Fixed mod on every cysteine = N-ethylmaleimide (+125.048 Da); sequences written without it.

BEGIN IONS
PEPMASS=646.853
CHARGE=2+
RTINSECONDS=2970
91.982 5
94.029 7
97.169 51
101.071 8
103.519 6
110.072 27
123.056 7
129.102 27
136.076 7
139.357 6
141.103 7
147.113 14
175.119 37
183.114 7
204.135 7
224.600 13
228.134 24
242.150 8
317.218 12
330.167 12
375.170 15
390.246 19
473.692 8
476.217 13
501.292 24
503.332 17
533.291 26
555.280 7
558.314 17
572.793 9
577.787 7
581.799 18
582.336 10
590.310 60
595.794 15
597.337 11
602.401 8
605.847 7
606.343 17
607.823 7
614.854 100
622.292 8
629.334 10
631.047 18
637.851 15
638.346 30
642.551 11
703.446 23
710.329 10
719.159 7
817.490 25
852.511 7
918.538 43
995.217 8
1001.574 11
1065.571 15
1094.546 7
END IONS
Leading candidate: LNM[Oxidation]TNTVLSKR
Estimated confidence: very strong, 99%
Modified residues: oxidation on M3
Elemental formula: C53H97N17O18S
Bond coverage: 9 of 10
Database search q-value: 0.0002
Protein match: Bifunctional glutamate/proline--tRNA ligase (GluProRS, P28668)
Organism: Drosophila melanogaster
Order taken from the database: S9-K10
What each peak is: 175.119 [y1 +R], 390.246 [y3 +SK], 503.332 [y4 +L], 602.401 [y5 +V], 703.446 [y6 +T], 817.490 [y7 +N], 918.538 [y8 +T], 1065.571 [y9 +M[Oxidation]], 533.291 [y9^2], 590.310 [y10^2 +N], 228.134 [b2 +LN], 375.170 [b3 +M[Oxidation]], 476.217 [b4 +T], 1001.574 [y9-64], 501.292 [y9-64^2], 558.314 [y10-64^2], 581.799 [y10-17^2], 614.854 [prec-64^2], 637.851 [prec-18^2], 638.346 [prec-17^2]

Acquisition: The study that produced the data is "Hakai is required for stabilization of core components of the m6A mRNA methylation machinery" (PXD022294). Taxon: Drosophila melanogaster. For digestion, trypsin was used. Fragment spectra were generated by HCD and measured on Q Exactive Plus.